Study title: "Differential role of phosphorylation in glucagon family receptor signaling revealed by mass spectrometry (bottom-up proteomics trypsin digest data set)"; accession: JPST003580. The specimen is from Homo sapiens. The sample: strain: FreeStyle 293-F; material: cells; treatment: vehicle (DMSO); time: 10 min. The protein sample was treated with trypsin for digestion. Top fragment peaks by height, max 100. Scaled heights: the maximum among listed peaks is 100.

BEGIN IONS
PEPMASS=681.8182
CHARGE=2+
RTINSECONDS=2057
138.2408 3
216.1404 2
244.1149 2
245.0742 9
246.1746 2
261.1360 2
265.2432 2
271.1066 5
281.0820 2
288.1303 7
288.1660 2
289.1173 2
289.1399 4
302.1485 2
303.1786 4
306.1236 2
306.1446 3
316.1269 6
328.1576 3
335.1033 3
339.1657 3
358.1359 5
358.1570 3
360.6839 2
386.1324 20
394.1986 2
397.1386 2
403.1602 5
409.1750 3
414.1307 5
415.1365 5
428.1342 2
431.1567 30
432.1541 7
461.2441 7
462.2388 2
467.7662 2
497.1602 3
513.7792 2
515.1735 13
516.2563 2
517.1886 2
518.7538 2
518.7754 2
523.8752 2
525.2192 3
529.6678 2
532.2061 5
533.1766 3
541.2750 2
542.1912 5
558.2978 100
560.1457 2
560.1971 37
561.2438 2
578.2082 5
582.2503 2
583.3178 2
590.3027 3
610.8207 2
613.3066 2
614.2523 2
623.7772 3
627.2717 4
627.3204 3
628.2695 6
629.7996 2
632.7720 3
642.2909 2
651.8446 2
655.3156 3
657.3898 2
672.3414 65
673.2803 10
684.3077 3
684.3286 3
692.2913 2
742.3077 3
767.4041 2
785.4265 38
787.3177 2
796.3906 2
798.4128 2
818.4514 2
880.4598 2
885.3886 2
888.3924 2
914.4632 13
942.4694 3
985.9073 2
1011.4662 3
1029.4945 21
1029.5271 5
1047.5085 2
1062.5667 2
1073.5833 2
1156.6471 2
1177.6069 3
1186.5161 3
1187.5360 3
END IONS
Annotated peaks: 303.1786 (y2), 461.2441 (y4), 558.2978 (y5), 672.3414 (y6), 785.4265 (y7), 914.4632 (y8), 1029.4945 (y9), 578.2082 (b4), 541.2750 (y5-NH3), 655.3156 (y6-NH3), 328.1576 (y6-NH3 2+), 316.1269 (b2-H2O), 431.1567 (b3-H2O), 560.1971 (b4-H2O), 673.2803 (b5-H2O), 787.3177 (b6-H2O), 306.1446 (a2), 245.0742 (internal DE)
Proposed sequence: (+57.02)-EFDELNPSAQR 20%; alternatively E(+57.02)FDELNPSAQR 20%
Same sequence; the site is what is uncertain.